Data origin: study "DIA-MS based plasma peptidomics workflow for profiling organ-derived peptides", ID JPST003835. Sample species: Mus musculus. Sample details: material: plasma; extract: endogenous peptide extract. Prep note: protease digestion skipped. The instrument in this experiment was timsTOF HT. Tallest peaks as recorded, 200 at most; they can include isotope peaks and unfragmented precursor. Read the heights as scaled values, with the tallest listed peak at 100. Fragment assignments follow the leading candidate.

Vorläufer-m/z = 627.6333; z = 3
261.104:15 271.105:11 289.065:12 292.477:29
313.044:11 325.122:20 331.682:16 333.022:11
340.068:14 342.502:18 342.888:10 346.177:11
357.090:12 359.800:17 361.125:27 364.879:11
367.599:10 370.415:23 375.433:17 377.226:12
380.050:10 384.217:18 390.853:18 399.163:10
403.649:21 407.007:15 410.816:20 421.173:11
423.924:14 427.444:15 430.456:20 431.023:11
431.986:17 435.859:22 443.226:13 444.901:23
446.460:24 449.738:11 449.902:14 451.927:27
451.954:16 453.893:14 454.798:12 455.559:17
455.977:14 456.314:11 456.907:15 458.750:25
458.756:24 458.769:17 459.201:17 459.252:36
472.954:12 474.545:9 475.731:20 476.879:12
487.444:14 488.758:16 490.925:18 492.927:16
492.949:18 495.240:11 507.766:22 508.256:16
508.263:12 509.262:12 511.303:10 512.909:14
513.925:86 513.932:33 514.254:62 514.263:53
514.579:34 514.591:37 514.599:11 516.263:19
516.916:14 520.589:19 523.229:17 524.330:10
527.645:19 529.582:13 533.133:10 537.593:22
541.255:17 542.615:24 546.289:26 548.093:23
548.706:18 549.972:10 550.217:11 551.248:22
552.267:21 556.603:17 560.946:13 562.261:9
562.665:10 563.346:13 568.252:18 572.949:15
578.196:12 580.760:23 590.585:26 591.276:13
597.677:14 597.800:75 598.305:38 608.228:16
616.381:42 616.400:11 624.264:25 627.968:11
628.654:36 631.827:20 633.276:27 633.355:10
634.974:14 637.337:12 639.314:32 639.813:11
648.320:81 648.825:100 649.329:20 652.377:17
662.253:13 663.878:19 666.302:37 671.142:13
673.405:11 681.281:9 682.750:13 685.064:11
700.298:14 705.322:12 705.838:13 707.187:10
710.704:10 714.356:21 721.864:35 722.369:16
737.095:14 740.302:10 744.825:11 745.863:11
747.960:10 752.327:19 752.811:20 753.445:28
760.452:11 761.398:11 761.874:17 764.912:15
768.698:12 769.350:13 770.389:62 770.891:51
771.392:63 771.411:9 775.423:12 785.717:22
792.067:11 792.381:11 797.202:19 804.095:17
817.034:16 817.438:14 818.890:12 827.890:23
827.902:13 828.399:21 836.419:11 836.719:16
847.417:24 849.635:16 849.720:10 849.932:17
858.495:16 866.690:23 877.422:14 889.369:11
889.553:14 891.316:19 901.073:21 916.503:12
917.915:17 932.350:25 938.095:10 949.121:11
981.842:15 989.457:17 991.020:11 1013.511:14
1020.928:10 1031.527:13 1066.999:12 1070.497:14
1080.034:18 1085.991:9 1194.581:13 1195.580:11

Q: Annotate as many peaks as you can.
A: [(346.18, "int. PFT"), (377.23, "y7++"), (421.17, "b4-H2O"), (458.76, "y8++"), (507.77, "y9-NH3++"), (508.26, "y9-NH3++ isotope"), (513.93, "y13+++"), (514.25, "y13+++ isotope"), (514.26, "y13+++ isotope"), (514.59, "y13+++ 2nd isotope"), (514.60, "y13+++ 2nd isotope"), (516.26, "y9++"), (552.27, "y14+++"), (568.25, "b5-H2O"), (597.80, "y10++"), (598.31, "y10++ isotope"), (616.38, "y6"), (624.26, "b10-H2O++"), (639.31, "y11-H2O++"), (639.81, "y11-H2O++ isotope"), (648.32, "y11++"), (648.83, "y11++ isotope"), (649.33, "y11++ 2nd isotope"), (721.86, "y12++"), (722.37, "y12++ isotope"), (753.45, "y7"), (761.87, "y13-NH3++"), (770.39, "y13++"), (770.89, "y13++ isotope"), (771.39, "y13++ 2nd isotope"), (818.89, "y14-H2O++"), (827.89, "y14++"), (828.40, "y14++ isotope"), (916.50, "y8"), (1013.51, "y9-H2O"), (1031.53, "y9"), (1194.58, "y10"), (1195.58, "y10 isotope")]

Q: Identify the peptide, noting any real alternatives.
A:
* EPDPFTYDYHTLRIGG	99%